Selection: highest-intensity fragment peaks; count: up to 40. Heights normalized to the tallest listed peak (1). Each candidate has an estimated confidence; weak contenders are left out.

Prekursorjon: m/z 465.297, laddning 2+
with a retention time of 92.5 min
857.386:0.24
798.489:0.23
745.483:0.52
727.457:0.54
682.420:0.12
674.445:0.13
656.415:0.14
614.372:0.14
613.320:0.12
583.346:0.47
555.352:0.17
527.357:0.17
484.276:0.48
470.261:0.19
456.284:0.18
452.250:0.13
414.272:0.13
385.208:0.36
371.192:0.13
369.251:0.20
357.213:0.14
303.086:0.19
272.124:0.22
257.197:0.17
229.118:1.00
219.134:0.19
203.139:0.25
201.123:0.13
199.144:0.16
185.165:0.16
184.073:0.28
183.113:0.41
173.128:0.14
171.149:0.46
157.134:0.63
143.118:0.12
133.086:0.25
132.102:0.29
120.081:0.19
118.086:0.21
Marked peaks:
m/z 132.10: y1
m/z 203.14: y2
m/z 656.42: b6
m/z 727.46: b7
m/z 798.49: b8
m/z 456.28: p-H2O 2+
Putative IDs:
#1 MKVLLAAAL [0.90]
PTMs: none; Elemental formula: C43H80N10O10S; Theoretical neutral mass: 928.5780 Da; Matched intensity: 16%; Bonds covered: 3 of 8; Order taken from the database: M1-A6

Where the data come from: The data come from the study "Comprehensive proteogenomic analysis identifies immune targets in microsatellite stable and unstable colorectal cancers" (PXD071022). Sample from Homo sapiens. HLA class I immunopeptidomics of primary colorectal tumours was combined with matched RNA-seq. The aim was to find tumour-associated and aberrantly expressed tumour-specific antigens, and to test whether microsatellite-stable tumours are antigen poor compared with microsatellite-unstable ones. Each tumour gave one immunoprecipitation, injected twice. Experimental condition: material: primary tumor tissue (colon); clinical group: colorectal adenocarcinoma; extract: HLA class I peptides (W6/32 immunoprecipitation). Protease treatment was omitted before the peptides were measured. Tandem mass spectra were obtained on Orbitrap Ascend.